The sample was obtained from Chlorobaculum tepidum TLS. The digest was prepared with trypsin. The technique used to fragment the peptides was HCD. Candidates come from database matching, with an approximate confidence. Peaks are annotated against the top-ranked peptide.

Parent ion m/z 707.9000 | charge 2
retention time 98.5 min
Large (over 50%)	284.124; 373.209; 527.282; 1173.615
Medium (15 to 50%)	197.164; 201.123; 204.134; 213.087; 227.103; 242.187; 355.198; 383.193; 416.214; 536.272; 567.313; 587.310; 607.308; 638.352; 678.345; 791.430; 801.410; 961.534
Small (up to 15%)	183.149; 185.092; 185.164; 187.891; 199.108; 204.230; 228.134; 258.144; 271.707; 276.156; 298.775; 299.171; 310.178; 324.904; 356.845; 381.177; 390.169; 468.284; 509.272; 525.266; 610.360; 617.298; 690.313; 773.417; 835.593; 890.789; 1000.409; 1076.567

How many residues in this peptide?
Its length is 13 residues.

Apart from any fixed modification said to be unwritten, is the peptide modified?
No reportable modification.

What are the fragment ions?
y2 +EK 276.156, y3 +P 373.209, y4 +Y 536.272, y5 +A 607.308, y6 +A 678.345, y7 +I 791.430, y9 +AV 961.534, y10 +D 1076.567, y11 +P 1173.615, y11^2+ 587.310, b2 +KI 242.187, y2-18 258.144, y3-18 355.198, y7-18 773.417, internal-PD-28 185.092, internal-PE-28 199.108, internal-PD 213.087, internal-PE 227.103, internal-PDA 284.124, internal-PDAV 383.193, internal-YPE 390.169, internal-PDAVIA 567.313

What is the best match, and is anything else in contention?
KIPDAVIAAYPEK [99%]

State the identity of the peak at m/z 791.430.
At m/z 791.430: y7, corresponding to the last 7 residues (IAAYPEK), charge 1+.